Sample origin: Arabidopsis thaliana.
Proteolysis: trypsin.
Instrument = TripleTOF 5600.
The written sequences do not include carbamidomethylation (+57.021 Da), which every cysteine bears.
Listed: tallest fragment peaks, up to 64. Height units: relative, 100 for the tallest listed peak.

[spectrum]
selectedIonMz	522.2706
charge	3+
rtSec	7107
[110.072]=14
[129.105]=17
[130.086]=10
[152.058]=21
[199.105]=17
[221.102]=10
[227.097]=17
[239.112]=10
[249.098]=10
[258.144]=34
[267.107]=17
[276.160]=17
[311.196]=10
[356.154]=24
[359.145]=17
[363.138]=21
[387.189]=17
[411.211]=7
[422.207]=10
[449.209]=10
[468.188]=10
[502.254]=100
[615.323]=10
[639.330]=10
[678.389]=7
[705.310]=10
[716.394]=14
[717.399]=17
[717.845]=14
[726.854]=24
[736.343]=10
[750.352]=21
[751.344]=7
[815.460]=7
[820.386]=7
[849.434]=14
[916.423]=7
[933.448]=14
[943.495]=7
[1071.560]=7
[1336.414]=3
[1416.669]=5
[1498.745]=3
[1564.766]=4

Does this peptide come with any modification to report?
No modification to report.

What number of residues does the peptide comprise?
Residue count: 13.

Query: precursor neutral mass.
Multiplying (m/z − 1.00728) by 3 gives a neutral mass of 1563.790 Da.

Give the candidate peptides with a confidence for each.
LNEHQQVTIPEEK (prob. 0.99)

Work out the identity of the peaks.
110.072 -> immonium H, 129.105 -> y(1)-H2O, 130.086 -> y(1)-NH3, 239.112 -> b(4)-NH3²⁺, 249.098 -> internal EH-H2O, 258.144 -> y(2)-H2O, 267.107 -> internal EH, 276.160 -> y(2), 356.154 -> internal PEE, 387.189 -> y(3)-H2O, 502.254 -> y(4), 615.323 -> y(5), 716.394 -> y(6), 717.845 -> y(12)-NH3²⁺, 750.352 -> b(6), 751.344 -> b(6) isotope, 815.460 -> y(7), 849.434 -> b(7), 933.448 -> b(8)-NH3, 943.495 -> y(8), 1071.560 -> y(9)

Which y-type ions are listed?
y2, y4, y5, y6, y7, y8 and y9.